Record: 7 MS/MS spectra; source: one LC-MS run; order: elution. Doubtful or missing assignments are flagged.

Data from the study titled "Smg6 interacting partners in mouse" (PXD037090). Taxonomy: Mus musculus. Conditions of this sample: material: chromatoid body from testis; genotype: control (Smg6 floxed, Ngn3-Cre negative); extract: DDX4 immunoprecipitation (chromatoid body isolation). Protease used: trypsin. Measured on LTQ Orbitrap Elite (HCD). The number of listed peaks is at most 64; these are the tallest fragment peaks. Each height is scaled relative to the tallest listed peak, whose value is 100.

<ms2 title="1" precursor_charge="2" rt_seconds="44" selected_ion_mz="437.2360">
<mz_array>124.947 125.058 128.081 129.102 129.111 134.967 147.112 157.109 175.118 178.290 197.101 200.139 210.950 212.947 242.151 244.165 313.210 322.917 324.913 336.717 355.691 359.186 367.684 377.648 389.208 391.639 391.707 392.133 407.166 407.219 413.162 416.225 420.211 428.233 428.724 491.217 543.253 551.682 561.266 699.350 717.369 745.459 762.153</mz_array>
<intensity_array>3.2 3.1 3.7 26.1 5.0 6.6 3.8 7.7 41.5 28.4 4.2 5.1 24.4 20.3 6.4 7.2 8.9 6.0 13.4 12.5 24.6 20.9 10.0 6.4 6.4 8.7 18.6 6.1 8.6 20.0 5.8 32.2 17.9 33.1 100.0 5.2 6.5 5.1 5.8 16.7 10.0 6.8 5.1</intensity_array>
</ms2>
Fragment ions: 428.724 parent-NH3 2+ | 175.118 y1 | 428.233 b4 | 359.186 y6 2+ | 699.350 b6 | 717.369 y6 | 313.210 y2-H2O | 157.109 y1-H2O | 543.253 b5 | 129.111 a1
First choice: RPSSDRR - 30%

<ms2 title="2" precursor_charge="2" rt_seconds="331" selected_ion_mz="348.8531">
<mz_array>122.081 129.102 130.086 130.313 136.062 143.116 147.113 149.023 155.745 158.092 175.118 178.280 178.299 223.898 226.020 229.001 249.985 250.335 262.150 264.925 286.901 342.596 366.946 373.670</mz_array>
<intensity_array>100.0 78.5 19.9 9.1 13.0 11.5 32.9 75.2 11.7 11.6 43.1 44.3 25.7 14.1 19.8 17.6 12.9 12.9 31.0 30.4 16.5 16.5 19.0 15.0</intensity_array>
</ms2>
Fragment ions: nothing assigned
First choice: none found

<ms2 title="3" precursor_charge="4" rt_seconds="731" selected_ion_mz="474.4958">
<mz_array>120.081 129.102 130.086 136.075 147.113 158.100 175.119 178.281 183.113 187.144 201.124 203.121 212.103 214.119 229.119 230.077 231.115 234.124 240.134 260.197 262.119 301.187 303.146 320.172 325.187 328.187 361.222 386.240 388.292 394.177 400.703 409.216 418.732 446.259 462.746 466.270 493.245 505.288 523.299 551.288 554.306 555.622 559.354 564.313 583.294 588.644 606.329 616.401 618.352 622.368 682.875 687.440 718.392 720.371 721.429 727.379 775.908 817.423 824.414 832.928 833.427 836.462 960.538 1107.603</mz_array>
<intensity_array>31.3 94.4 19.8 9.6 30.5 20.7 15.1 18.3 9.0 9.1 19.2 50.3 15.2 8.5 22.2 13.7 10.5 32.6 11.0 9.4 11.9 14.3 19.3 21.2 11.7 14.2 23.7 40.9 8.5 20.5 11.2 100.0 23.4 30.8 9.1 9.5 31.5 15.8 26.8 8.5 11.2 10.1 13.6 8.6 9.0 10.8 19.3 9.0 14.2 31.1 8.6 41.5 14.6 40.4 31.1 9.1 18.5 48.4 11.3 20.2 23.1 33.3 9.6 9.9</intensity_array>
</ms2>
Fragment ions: 409.216 b7 2+ | 129.102 b2 2+ | 817.423 b7 | 720.371 y6 | 120.081 imm. F | 147.113 y1 | 130.086 y1-NH3 | 505.288 y4 | 400.703 b7-NH3 2+ | 260.197 y2
First choice: KKSPDFNLTGSQSNMLK - 60%

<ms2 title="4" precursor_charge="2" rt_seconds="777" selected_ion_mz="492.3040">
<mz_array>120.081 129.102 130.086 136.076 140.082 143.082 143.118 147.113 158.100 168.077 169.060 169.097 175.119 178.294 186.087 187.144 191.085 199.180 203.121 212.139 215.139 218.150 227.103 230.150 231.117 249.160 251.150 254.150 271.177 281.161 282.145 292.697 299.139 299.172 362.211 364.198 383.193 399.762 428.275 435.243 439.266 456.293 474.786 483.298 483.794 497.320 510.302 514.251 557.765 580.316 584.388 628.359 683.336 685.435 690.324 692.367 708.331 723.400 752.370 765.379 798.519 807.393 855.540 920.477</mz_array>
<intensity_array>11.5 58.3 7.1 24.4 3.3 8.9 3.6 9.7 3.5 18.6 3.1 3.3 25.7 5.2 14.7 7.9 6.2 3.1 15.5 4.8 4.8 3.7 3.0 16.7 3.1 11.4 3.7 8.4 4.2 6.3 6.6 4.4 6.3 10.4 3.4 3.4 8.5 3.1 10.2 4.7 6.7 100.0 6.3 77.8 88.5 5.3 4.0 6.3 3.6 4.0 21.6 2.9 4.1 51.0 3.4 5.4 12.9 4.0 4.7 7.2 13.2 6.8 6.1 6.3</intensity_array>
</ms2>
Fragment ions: nothing assigned
First choice: no confident match

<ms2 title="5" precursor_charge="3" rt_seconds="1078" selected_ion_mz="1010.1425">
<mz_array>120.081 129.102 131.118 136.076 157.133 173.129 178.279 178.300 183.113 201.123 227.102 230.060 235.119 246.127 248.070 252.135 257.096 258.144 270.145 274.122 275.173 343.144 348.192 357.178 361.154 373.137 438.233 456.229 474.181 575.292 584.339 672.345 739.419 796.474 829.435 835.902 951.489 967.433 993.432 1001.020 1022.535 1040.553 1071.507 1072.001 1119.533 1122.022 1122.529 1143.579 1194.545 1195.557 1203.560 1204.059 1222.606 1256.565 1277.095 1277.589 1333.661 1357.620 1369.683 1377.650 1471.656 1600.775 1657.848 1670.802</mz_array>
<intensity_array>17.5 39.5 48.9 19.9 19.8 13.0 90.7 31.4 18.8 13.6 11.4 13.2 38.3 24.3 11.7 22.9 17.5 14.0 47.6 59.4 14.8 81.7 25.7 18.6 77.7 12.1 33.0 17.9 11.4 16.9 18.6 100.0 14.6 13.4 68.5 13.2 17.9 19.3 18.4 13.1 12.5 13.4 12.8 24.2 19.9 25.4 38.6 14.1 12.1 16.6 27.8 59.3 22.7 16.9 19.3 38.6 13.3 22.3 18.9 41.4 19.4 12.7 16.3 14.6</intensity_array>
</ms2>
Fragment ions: nothing assigned
First choice: no reliable match
A peptide near this m/z would explain some peaks: LC(cam)SLFYTNEEVAKNTHC(cam)SSLPHYQK [z=3] - 274.122 b2 | 275.173 y2 | 361.154 b3 | 438.233 y3 | 575.292 y4 | 672.345 y5 | 1670.802 y14

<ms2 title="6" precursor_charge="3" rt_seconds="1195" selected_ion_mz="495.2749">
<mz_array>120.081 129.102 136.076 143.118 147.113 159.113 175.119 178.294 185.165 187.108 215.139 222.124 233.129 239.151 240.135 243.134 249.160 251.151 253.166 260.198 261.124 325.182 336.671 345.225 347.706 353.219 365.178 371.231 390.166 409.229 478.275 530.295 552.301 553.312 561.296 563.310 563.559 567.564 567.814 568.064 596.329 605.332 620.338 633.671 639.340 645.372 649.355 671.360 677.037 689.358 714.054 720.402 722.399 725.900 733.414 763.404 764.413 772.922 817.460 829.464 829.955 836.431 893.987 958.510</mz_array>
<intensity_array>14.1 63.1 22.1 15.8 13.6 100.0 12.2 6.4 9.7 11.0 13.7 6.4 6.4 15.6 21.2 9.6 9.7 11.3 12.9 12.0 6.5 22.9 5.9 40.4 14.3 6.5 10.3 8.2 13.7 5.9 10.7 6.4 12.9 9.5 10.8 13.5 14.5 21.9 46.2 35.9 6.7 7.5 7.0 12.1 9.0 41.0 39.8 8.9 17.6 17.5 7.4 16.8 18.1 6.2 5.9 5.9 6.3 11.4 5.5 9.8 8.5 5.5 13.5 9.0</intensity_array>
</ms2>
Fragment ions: 563.310 y10 2+ | 175.119 y1
First choice: ISTGELGRRPGQGR - 45%
Further peaks fit a co-eluting peptide: AVLHGPFNPYELK [z=3] - 147.113 y1 | 260.198 y2 | 478.275 b5 | 552.301 y4 | 649.355 y5 | 722.399 b7

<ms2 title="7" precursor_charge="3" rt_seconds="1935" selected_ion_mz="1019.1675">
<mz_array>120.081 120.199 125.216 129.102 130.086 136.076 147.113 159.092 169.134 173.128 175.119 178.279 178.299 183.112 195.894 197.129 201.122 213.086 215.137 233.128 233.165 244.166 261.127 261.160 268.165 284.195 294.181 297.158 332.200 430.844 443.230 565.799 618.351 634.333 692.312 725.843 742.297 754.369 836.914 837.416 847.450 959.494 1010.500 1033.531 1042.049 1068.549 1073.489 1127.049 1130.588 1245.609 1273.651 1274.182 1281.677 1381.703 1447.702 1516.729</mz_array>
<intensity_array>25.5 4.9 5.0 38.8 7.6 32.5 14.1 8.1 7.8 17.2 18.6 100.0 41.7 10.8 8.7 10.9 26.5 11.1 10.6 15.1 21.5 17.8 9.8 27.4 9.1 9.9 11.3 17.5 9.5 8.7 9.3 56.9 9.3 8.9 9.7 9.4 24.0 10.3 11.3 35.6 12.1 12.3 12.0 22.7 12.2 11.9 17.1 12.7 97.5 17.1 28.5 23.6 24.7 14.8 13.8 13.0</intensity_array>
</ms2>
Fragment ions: nothing assigned
First choice: no reliable match